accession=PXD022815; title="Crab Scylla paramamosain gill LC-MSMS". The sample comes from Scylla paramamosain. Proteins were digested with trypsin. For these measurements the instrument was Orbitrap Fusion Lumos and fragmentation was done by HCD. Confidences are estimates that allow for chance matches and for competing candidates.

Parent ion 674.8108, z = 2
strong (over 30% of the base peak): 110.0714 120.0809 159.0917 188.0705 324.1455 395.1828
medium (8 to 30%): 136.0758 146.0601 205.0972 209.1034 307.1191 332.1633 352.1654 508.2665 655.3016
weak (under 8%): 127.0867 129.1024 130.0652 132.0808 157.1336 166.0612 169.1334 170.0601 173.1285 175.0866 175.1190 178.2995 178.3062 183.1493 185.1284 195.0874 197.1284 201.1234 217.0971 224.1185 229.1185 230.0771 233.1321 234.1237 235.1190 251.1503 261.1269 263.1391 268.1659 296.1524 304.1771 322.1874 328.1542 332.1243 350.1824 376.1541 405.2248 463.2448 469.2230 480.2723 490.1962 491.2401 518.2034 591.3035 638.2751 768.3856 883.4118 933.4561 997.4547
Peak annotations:
y1: 205.0972
y2: 352.1654
b2: 324.1455
b3: 395.1828
b4: 508.2665
b5: 655.3016
b5^2: 328.1542
b6: 768.3856
b7: 883.4118
b8: 997.4547
b5-CH4SO: 591.3035
b8-CH4SO: 933.4561
a2: 296.1524
a4: 480.2723
int(AI-CO): 157.1336
int(AI): 185.1284
int(ID-CO): 201.1234
int(HA): 209.1034
int(ID): 229.1185
int(DN): 230.0771
int(IM(+15.99)-CO): 233.1321
int(IM(+15.99)): 261.1269
int(HAI): 322.1874
int(AIM(+15.99)): 332.1633
int(M(+15.99)ID): 376.1541
int(HAIM(+15.99)): 469.2230
int(M(+15.99)IDN): 490.1962
immonium H: 110.0714
immonium F: 120.0809
immonium W: 159.0917
Peptide call: WHAIM(+15.99)IDNFW, probability 99%
PTMs: oxidation on M5
Formula: C65H85N15O15S
Monoisotopic mass: 1347.6070 Da
Precursor mass error: +0.0 ppm
Intensity explained: 62%
Precursor neutral mass: 1347.607 Da
Cleavage: one end was not made by the enzyme